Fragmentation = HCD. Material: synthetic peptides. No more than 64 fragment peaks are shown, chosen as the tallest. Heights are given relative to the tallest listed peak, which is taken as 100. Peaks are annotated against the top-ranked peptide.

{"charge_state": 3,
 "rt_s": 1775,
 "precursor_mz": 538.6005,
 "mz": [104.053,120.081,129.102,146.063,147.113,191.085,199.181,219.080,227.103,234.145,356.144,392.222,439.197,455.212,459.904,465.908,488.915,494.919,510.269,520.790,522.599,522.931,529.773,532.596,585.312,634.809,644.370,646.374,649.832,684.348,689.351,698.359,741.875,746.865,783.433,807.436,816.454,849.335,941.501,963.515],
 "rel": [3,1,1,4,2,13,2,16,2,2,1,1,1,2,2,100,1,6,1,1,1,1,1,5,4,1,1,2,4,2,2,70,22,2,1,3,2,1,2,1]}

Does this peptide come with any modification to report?
The answer is no.

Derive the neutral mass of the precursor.
Applying (m/z − 1.00728) × 3 yields 1612.780 Da.

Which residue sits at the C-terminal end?
K, lysine.

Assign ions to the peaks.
[(147.113, "y1 +K"), (234.145, "y2 +S"), (646.374, "y6"), (783.433, "y7 +H"), (392.222, "y7^2"), (941.501, "y9 +SA"), (520.790, "y10^2 +V"), (585.312, "y11^2 +E"), (649.832, "y12^2 +E"), (698.359, "y13^2 +P"), (465.908, "y13^3"), (741.875, "y14^2 +S"), (494.919, "y14^3"), (219.080, "b2 +MS"), (129.102, "y1-H2O"), (689.351, "y13-H2O^2"), (191.085, "a2"), (532.596, "prec-H2O^3"), (227.103, "internal-PE"), (356.144, "internal-PEE"), (455.212, "internal-PEEV"), (104.053, "immonium M")]

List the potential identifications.
MSPEEVSAHDALISK
Conf.: 99%